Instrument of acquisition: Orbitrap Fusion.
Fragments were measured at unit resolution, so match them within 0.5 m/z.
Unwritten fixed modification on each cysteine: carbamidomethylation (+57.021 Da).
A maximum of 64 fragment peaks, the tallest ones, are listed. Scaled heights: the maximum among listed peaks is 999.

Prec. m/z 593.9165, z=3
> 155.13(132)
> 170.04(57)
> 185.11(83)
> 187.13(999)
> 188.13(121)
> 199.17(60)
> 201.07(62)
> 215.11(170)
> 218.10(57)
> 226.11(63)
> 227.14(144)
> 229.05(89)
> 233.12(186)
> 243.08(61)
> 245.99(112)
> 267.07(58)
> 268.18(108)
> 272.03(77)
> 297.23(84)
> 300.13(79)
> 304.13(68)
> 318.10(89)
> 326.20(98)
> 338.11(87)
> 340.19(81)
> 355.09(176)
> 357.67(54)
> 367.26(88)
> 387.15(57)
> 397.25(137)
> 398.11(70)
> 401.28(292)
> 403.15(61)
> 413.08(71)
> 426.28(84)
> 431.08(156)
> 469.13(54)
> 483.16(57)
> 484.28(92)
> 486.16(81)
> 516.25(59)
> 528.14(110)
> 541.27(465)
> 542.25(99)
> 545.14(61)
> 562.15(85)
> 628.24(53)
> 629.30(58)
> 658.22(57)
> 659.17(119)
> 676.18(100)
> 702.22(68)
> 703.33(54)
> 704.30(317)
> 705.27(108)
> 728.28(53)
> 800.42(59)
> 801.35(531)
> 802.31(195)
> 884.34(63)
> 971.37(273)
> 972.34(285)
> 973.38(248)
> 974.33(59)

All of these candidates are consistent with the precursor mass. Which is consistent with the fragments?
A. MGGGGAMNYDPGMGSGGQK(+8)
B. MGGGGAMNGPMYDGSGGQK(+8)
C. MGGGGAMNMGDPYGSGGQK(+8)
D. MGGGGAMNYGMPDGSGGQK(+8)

Candidate C.

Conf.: 0.99
Ions assigned:
155.13: y1
199.17: y4^2
218.10: a3
245.99: b3
340.19: y3
397.25: y4
401.28: y8^2
403.15: a6
413.08: b6-18
431.08: b6
484.28: y5
541.27: y6
542.25: y6+i
562.15: b7
658.22: b8-18
659.17: b8-17
676.18: b8
704.30: y7
705.27: y7+i
801.35: y8
802.31: y8+i